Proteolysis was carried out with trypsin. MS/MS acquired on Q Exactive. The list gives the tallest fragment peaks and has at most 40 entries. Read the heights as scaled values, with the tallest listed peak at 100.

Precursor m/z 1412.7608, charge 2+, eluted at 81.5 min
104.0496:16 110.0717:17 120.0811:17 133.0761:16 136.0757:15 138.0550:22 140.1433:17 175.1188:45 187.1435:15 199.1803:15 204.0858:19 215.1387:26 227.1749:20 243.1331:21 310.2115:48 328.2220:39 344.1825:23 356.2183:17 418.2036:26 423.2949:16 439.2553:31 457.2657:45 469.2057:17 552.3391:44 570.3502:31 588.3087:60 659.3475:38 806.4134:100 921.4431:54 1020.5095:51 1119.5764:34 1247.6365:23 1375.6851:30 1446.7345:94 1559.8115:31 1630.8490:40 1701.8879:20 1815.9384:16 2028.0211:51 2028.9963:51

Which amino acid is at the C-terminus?
Arginine, i.e. R.

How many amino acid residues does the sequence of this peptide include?
It contains 26 residues.

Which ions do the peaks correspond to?
806.4134 y7; 1446.7345 y13; 588.3087 y5; 921.4431 y8; 1020.5095 y9; 2028.0211 y19; 310.2115 b3-H2O; 175.1188 y1; 457.2657 internal LTIE; 552.3391 b5-H2O; 1630.8490 y15; 328.2220 b3; 659.3475 y6; 1119.5764 y10; 570.3502 b5; 1559.8115 y14; 1375.6851 y12; 215.1387 internal LT; 418.2036 y3; 344.1825 internal TIE; 1247.6365 y11; 243.1331 internal IE; 1701.8879 y16; 227.1749 b2; 469.2057 internal PDNAA; 120.0811 immonium F; 356.2183 internal IEL; 423.2949 b4-H2O; 1815.9384 y17; 187.1435 internal LT-CO; 199.1803 a2

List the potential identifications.
LLTIELNPDNAAIAQQVVDFAGLQDR, 90%